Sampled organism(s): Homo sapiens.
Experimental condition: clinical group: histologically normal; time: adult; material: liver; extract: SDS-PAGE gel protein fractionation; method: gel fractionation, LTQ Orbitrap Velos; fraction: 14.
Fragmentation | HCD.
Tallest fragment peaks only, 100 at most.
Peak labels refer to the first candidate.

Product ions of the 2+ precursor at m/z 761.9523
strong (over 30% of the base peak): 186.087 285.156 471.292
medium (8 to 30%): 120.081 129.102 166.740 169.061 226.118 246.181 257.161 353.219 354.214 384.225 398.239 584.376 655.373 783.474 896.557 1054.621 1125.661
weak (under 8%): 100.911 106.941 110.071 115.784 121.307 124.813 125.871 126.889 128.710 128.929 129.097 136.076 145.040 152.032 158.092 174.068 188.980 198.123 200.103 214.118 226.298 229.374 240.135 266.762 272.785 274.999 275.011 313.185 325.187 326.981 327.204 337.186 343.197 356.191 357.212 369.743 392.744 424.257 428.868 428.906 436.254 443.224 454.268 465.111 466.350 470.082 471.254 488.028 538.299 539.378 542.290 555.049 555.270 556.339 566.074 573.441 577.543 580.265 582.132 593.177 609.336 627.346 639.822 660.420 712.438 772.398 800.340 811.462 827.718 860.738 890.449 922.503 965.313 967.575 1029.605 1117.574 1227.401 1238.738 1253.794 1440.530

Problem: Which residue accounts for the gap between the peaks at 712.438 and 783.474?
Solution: The spacing comes out at 71.036. That corresponds to alanine (A), residue mass 71.037.

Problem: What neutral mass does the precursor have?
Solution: (m/z − 1.00728) × 2 = 1521.890 Da.

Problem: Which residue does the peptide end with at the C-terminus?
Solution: It is valine (V).

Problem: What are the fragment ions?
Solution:
246.181 → y2 +KV
471.292 → y4 +PQ
584.376 → y5 +I
712.438 → y6 +Q
783.474 → y7 +A
896.557 → y8 +L
1054.621 → y10 +SA
1125.661 → y11 +A
1238.738 → y12 +I
186.087 → b2 +AN
285.156 → b3 +V
398.239 → b4 +I
627.346 → b7 +ASA
811.462 → b9 +LA
357.212 → y3-NH3
454.268 → y4-NH3
169.061 → b2-NH3
538.299 → b6-H2O
609.336 → b7-H2O
922.503 → b10-NH3
158.092 → a2
257.161 → a3
198.123 → internal PQ-CO
200.103 → internal AQ
214.118 → internal NV
226.118 → internal PQ
313.185 → internal LAQ
327.204 → internal NVI
343.197 → internal IASA
354.214 → internal PQK
384.225 → internal ALAQ

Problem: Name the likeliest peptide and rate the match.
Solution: ANVIASALAQIPQKV
Match probability: 99%

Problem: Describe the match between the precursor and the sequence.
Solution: Calculation gives m/z 761.9512, hence an error of +1.4 ppm.

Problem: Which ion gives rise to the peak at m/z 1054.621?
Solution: The peak at m/z 1054.621 is assigned to y10, which represents the last 10 residues (SALAQIPQKV), charge 1+.